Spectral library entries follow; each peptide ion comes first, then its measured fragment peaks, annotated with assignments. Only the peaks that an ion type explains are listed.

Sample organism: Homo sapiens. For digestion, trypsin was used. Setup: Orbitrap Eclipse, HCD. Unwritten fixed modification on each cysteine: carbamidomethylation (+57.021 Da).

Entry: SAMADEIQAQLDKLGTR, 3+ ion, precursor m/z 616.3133
131.082  88% a2
159.077  61% b2
175.119  32% y1
290.112  27% b3
316.111  25% int. ADE
565.315  35% y10++
743.898  88% y13++
779.414  100% y14++
802.476  35% y7
930.550  33% y8
1001.569  66% y9
1129.644  62% y10
Estimated confidence: 99%

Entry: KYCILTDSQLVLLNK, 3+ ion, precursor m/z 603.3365
129.102  98% y1-H2O
136.075  44% imm(Y)
147.113  63% y1
213.160  47% int. LV
215.138  32% int. LT
216.099  29% int. SQ
261.156  82% y2
374.242  71% y3
487.327  66% y4
565.281  89% b4
586.393  100% y5
652.347  35% b11-H2O++
678.366  61% b5
699.471  61% y6
765.435  91% b13-H2O++
894.449  92% b7
1109.535  48% b9
Estimated confidence: 99%

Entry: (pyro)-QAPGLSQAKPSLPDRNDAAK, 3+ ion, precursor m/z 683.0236
129.102  100% y1-H2O
130.086  26% y1-NH3
147.113  58% y1
155.081  54% a2
200.139  22% y2-H2O
218.149  19% y2
268.166  14% int. PGL
280.129  23% b3
287.134  19% int. SQA
289.187  23% y3
337.150  41% b4
355.199  24% int. PGLS
443.719  13% y8++
592.304  73% y11++
622.335  52% y18+++
677.355  20% p-NH3+++
691.869  27% y13++
692.375  28% y13++ isotope
736.360  14% b8
747.399  25% y14-NH3++
755.903  18% y14++
756.401  21% b15-H2O++
799.416  44% y15++
884.467  20% y17++
886.430  55% y8
1166.594  20% y11-NH3
1183.608  65% y11
1184.613  85% y11 isotope
Estimated confidence: 99%